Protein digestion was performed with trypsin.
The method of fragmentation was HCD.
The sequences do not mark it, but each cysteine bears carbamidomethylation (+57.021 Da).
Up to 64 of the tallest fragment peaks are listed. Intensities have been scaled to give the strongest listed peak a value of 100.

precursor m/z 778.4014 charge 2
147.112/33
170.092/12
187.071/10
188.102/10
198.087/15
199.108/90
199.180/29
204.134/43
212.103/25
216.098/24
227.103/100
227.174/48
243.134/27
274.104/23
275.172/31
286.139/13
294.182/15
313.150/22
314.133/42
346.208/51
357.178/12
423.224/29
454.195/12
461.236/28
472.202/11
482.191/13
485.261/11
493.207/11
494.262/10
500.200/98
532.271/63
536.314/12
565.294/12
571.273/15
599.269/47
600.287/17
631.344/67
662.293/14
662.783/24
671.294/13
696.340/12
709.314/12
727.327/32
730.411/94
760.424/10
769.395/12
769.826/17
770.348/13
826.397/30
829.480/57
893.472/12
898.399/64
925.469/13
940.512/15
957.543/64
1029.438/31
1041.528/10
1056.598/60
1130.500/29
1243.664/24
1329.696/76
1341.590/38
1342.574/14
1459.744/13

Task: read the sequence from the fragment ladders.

Precursor m/z 778.4014 at 2+ works out to 1554.788 Da neutral mass.

Start at 19.018 (water plus a proton) and follow the y series from the C-terminus:
y1 147.112: +128.094 = K
y2 204.134: +57.022 = G
y3 275.172: +71.038 = A
y4 346.208: +71.036 = A
y5 461.236: +115.028 = D
y6 532.271: +71.035 = A
y7 631.344: +99.073 = V
y8 730.411: +99.067 = V
y9 829.480: +99.069 = V
y10 957.543: +128.063 = Q
y11 1056.598: +99.055 = V
y ion 1329.696: +273.098 = possibly C(+57.02) + L/I, or S + W
The whole peptide (MH+) lies 226.10 above the last y ion, matching possibly E + P

Stepping through the b ions from the N-terminus, beginning from a proton (1.007):
b2 227.103: +226.096 = possibly E + P
b3 314.133: +87.030 = S
b ion 500.200: +186.067 = possibly W, or A + D, or E + G
b ion 599.269: +99.069 = V
b ion 727.327: +128.058 = Q
b ion 826.397: +99.070 = V
b ion 925.469: +99.072 = V

From these steps alone: [gap 226.096]S[gap 186.067]VQVVVADAAGK.

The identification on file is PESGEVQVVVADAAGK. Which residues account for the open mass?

PE accounts for the 226.096 gap (calc. 226.095).
GE accounts for the 186.067 gap (calc. 186.064).
Its calculated mass is 1554.789 Da, and the precursor gives 1554.788.

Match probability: 99%
Fragment matches: {"147.11": "y1", "204.13": "y2", "275.17": "y3", "346.21": "y4", "461.24": "y5", "532.27": "y6", "631.34": "y7", "730.41": "y8", "829.48": "y9", "957.54": "y10", "1056.60": "y11", "1329.70": "y14", "227.10": "b2", "314.13": "b3", "500.20": "b5", "599.27": "b6", "727.33": "b7", "826.40": "b8", "925.47": "b9", "940.51": "y10-NH3", "482.19": "b5-H2O", "709.31": "b7-H2O", "199.11": "a2", "286.14": "a3", "472.20": "a5", "571.27": "a6", "769.40": "precursor-H2O^2", "187.07": "int(GE)", "274.10": "int(ESG)", "357.18": "int(EVQ)"}